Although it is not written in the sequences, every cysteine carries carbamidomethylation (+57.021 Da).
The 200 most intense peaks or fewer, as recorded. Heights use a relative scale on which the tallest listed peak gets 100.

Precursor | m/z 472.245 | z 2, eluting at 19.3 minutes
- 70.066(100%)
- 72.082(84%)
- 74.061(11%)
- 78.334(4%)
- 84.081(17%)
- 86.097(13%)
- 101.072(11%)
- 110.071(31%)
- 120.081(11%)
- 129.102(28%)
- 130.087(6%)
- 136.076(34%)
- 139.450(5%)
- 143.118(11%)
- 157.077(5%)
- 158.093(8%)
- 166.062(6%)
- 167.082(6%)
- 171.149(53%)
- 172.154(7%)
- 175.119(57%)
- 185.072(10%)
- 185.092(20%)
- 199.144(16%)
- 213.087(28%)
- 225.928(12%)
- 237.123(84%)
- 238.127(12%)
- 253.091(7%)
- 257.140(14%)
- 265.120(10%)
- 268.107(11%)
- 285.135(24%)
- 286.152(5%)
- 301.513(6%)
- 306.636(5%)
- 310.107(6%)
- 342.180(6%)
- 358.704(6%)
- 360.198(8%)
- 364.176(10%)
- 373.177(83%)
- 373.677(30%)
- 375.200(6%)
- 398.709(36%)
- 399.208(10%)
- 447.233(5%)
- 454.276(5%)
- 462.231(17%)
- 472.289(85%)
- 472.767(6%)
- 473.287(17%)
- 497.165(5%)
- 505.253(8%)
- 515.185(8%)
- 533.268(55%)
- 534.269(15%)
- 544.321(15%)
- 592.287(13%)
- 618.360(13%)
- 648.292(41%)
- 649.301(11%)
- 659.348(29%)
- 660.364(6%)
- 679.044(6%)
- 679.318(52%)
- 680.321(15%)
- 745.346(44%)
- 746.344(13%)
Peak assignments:
175.119 → y1 +R
375.200 → y3 +AE
462.231 → y4 +S
533.268 → y5 +A
648.292 → y6 +D
745.346 → y7 +P
373.177 → y7 2+
199.144 → b2 +VV
158.093 → y1-NH3
286.152 → y2-H2O
364.176 → y7-H2O 2+
171.149 → a2
185.092 → internal PD-CO
213.087 → internal PD
70.066 → imm P
72.082 → imm V
172.154 → a2 13C
373.677 → y7 2+ 13C
534.269 → y5 13C
649.301 → y6 13C
746.344 → y7 13C
Putative IDs:
1) VVPDASAER, confident
Bonds covered: 6 of 8; Order taken from the database: A7-E8

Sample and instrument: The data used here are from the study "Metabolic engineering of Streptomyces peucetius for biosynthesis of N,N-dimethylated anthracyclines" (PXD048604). The sample analysed here came from Streptomyces peucetius subsp. caesius. The digest was prepared with trypsin. MS instrument: Q Exactive HF | fragmentation: HCD.